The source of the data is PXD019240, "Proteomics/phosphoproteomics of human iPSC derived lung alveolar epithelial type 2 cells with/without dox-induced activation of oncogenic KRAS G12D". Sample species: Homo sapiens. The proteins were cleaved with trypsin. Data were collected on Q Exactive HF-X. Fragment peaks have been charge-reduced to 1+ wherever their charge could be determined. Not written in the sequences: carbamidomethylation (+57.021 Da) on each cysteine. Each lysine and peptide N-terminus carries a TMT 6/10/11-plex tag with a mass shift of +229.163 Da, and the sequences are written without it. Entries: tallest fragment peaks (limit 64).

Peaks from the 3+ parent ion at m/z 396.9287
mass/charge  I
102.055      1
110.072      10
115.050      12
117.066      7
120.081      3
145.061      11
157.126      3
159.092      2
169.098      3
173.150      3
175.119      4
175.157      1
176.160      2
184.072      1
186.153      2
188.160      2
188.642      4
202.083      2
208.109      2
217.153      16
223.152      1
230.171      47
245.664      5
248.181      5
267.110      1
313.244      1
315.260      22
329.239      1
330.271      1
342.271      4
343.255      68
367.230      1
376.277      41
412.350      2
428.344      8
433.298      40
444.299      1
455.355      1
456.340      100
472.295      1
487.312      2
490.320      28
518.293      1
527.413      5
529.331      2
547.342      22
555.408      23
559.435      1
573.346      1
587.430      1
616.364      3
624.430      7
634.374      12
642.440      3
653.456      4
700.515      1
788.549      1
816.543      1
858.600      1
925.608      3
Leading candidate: ILVSGGGK
Confidence: confident
Formula: C48[13C]8H99N11[15N]2O14 | Calculated monoisotopic mass: 1187.7644 Da | Share of listed intensity explained: 86%
Annotation: 115.050 = GG internal, 117.066 = SG-CO internal, 145.061 = SG internal, 184.072 = SGG-H2O internal, 188.642 = y1++, 202.083 = SGG internal, 217.153 = y2++, 230.171 = whole tag, 245.664 = y3++, 315.260 = a1, 343.255 = b1, 376.277 = y1, 428.344 = a2, 433.298 = y2, 456.340 = b2, 490.320 = y3, 527.413 = a3, 529.331 = y4-H2O, 547.342 = y4, 555.408 = b3, 616.364 = y5-H2O, 624.430 = b4-H2O, 634.374 = y5, 642.440 = b4